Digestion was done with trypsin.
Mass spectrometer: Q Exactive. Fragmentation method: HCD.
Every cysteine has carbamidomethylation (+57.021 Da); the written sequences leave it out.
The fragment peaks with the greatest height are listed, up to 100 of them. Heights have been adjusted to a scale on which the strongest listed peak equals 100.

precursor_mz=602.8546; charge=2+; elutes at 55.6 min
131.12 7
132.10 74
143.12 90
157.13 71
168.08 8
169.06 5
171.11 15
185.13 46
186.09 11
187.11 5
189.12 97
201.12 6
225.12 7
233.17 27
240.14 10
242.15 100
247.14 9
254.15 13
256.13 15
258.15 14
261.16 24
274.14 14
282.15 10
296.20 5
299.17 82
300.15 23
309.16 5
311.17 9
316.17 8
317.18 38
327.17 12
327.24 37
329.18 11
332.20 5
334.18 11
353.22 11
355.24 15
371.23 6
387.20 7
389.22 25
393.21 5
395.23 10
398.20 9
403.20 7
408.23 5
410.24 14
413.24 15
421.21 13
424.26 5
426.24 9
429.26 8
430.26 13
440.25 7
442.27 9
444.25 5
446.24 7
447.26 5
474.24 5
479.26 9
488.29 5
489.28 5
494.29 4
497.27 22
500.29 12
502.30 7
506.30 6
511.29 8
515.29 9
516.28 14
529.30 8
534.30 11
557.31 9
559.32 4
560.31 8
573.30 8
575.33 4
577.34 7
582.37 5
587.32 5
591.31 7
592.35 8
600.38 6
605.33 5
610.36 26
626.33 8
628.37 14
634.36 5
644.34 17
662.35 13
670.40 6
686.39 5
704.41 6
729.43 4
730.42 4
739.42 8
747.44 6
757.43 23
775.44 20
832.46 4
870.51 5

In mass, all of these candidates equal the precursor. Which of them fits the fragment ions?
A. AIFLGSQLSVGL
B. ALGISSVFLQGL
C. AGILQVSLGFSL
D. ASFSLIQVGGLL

Answer: B

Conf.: 0.99
Fragment assignments:
mz,ion
242.15,b3
189.12,y2
299.17,y3-H2O
132.10,y1
157.13,a2
185.13,b2
317.18,y3
327.24,a4
233.17,int FL-CO
610.36,b7-H2O
389.22,int FLQ
261.16,int FL
300.15,y3-NH3
757.43,b8-H2O
775.44,b8
171.11,y2-H2O
413.24,y4-NH3
355.24,b4
256.13,int SSV-H2O
258.15,int GIS
628.37,b7
274.14,int SSV
430.26,y4
421.21,int SSVF
334.18,int SVF
186.09,int QG
240.14,int GIS-H2O
442.27,b5
247.14,int VF
560.31,y5-NH3
316.17,int SVF-H2O
511.29,b6-H2O
529.30,b6
446.24,int FLQG
577.34,y5
747.44,a8
371.23,int LGIS
201.12,int IS
600.38,a7
870.51,b9-H2O
488.29,int VFLQ
187.11,int SV
424.26,b5-H2O
832.46,y8-H2O